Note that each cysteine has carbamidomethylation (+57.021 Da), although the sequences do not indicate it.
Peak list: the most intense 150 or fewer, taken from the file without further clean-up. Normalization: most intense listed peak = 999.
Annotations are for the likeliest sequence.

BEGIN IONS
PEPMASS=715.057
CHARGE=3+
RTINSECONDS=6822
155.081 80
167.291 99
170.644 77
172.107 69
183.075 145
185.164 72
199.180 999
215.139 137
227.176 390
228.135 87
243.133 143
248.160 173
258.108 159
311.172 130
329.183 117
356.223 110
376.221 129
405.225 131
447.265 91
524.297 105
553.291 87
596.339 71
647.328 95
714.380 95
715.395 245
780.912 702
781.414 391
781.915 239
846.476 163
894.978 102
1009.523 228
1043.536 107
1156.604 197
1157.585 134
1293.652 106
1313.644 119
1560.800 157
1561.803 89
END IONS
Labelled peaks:
ion	m/z
y2	248.160
y4	376.221
y5	447.265
y9	846.476
y10	1009.523
y11	1156.604
y12	1293.652
y12++	647.328
y15	1560.800
y15++	780.912
b2	227.176
b3	356.223
a2	199.180
internal PG	155.081
internal TL	215.139
internal LN	228.135
internal LE	243.133
internal EAG	258.108
internal GVPG	311.172
internal TLN	329.183
internal PGLH	405.225
y15++ iso1	781.414
y15++ iso2	781.915
y15 iso1	1561.803
Sequence: LLEAGVPGLHFYTLNAAGATK
Reliability: 99%
Modifications: none
Elemental formula: C99H155N25O28
Theoretical neutral mass: 2142.1473 Da
Share of listed intensity explained: 77%
Bond coverage: 10 of 20
Order taken from the database: A4-V6, P7-L9, T13-A16, G18-A19, T20-K21

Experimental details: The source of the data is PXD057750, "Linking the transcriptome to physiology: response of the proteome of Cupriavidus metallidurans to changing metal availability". The sample derives from Cupriavidus metallidurans CH34. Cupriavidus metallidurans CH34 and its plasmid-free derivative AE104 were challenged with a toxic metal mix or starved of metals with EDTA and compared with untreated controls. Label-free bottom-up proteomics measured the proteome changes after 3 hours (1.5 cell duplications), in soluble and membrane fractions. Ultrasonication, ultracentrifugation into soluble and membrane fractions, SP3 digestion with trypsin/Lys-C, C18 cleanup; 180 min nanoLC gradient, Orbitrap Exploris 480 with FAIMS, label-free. The sample: medium: Tris-buffered mineral salt medium with sodium gluconate. The digestion used trypsin. Fragmentation was carried out by HCD, with Orbitrap Exploris 480 as the instrument.